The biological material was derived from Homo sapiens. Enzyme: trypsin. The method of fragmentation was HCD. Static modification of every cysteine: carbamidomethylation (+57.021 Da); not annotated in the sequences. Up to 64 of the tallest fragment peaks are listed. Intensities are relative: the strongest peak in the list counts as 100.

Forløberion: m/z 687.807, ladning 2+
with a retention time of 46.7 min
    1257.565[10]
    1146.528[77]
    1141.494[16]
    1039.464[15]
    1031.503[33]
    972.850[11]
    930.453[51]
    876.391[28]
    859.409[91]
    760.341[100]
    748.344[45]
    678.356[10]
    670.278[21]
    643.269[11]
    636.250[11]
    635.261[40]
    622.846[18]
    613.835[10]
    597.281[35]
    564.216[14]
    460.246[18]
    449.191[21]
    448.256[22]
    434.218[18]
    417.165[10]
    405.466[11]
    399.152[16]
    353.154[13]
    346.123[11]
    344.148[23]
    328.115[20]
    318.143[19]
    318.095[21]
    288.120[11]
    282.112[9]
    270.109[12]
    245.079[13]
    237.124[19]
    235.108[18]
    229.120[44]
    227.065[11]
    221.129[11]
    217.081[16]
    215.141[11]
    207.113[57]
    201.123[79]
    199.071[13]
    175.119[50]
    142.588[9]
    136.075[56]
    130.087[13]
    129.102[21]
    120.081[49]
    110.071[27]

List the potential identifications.
SFTYQIADCNR
Chance of being right: 99%

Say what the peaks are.
y1: 175.119
y3: 449.191
y4: 564.216
y5: 635.261
y6: 748.344
y7: 876.391
y8: 1039.464
b2: 235.108
b3-H2O: 318.143
a2: 207.113
Imm-F: 120.081
Imm-Y: 136.075

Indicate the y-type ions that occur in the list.
y1, y3, y4, y5, y6, y7 and y8.

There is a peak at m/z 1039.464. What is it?
At m/z 1039.464 the ion is y8, which denotes the last 8 residues (YQIADCNR), charge 1+.